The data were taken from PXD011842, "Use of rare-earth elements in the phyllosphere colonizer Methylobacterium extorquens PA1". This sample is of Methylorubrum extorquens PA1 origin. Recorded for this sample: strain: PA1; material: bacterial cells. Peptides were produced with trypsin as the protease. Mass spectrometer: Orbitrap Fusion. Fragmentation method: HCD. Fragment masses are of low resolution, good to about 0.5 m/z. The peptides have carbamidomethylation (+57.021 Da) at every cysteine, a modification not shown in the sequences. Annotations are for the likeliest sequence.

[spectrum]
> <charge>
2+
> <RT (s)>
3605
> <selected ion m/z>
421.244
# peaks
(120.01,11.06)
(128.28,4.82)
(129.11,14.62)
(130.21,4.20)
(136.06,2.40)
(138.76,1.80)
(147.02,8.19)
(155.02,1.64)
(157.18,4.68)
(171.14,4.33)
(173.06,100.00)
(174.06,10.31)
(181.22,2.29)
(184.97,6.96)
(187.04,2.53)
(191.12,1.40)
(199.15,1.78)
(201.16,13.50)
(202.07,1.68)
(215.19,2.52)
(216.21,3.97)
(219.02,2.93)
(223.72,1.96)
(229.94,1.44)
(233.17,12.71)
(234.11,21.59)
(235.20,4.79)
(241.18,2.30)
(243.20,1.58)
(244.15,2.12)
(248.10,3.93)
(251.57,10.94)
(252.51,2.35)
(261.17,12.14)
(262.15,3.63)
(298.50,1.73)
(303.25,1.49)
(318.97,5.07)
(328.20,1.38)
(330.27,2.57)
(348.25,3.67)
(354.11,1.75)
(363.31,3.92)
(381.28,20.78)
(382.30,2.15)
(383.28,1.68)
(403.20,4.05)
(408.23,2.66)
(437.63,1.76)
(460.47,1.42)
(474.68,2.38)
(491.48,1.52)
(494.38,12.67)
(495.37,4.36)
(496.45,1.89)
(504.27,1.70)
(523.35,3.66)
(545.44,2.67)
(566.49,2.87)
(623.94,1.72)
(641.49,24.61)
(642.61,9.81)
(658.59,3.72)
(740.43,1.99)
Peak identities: y(1) = 147.02, y(2) = 234.11, y(3) = 381.28, y(4) = 494.38, y(5) = 641.49, b(2) = 201.16, b(3) = 348.25, y(1)-H2O = 129.11, y(2)-H2O = 216.21, y(3)-H2O = 363.31, b(3)-H2O = 330.27, a(2) = 173.06, imm F = 120.01, y(3) 13C = 382.30, y(4) 13C = 495.37, y(5) 13C = 642.61
Top candidate: TVFLFSK (99%)
Modifications: none | Share of listed intensity explained: 61% | Backbone bonds with an ion: 5 of 6 | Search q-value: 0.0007 | Neutral mass: 840.473 Da | Stretches of unproven order: T1-V2